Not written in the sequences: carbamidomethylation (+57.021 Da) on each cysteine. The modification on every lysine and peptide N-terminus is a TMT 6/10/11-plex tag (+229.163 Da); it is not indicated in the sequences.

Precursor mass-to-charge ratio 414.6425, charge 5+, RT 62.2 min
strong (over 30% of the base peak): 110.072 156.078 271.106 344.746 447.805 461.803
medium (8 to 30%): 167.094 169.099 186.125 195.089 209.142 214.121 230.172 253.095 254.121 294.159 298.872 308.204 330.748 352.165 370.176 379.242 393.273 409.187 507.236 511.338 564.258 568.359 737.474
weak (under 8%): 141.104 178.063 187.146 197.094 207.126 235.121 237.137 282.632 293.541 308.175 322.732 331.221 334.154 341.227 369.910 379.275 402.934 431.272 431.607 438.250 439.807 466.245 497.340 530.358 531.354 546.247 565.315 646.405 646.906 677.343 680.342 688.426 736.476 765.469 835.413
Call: TKPHVNVGTIGHVDH
Estimated confidence: 0.99
Formula: C86[13C]8H151N25[15N]2O25
Theoretical neutral mass: 2068.1584 Da
Matched intensity: 77%
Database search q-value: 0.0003
Precursor neutral mass: 2068.176 Da
Peptide ends: one end was not made by the enzyme
Interpreted peaks: immonium H (110.072); y1 (156.078); int(GH-CO) (167.094); int(VN-CO) (186.125); int(GH) (195.089); int(PH-CO) (207.126); int(HV-CO) (209.142); int(VN) (214.121); whole tag (230.172); int(PH) (235.121); int(HV) (237.137); y2-H2O (253.095); y4++ (254.121); y2 (271.106); y5++ (282.632); int(GHV) (294.159); int(IGH) (308.175); b4+++ (308.204); b1 (331.221); b5+++ (341.227); b2++ (344.746); y3-H2O (352.165); y3 (370.176); b6+++ (379.242); b3++ (393.273); int(GHVD) (409.187); b8+++ (431.272); b8+++ 13C (431.607); b4++ (461.803); y4 (507.236); b5++ (511.338); y5-H2O (546.247); y5 (564.258); b6++ (568.359); b8++ (646.405); b8++ 13C (646.906); y6 (677.343); y8 (835.413)

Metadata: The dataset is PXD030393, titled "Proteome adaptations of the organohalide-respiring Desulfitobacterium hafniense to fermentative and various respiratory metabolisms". The biological source of the sample is Desulfitobacterium hafniense DCB-2. Recorded for this sample: strain: DCB-2; material: cells; extract: OFF-Gel peptide fraction; fraction: 10. Proteolysis: trypsin. Spectra were recorded on Orbitrap Fusion Lumos using HCD fragmentation.